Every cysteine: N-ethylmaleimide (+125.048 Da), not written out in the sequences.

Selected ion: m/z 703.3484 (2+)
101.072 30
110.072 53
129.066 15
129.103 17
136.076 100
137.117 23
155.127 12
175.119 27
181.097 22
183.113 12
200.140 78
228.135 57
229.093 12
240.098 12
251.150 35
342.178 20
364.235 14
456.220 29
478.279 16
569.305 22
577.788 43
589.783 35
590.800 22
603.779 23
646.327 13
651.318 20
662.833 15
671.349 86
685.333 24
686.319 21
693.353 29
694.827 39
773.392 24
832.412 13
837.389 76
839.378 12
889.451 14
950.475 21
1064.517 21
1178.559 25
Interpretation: NLNNISNDM[+15.9949]AKR - very strong
PTMs: oxidation on M9; Formula: C55H96N20O21S; Theoretical neutral mass: 1404.6780 Da; Intensity explained: 45%; Backbone bonds with an ion: 6 of 11; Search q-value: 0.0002; Taxon: Drosophila melanogaster; Observed mass: 1404.682 Da
Labelled peaks:
175.119	y(1)
200.140	a(2)
228.135	b(2)
342.178	b(3)
456.220	b(4)
569.305	b(5)
589.783	y(10) 2+
646.327	y(11) 2+
671.349	precursor-CH4SO 2+
773.392	y(7)-CH4SO
837.389	y(7)
950.475	y(8)
1064.517	y(9)
1178.559	y(10)

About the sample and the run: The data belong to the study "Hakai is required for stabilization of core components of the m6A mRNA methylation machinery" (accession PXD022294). In terms of species, the sample is from Drosophila melanogaster. Experimental condition: strain: S2R+; material: cells; silac mix: Hakai knockdown (heavy) vs lacZ control knockdown (light), forward. enzyme=trypsin. Instrument: Q Exactive Plus; fragmentation: HCD.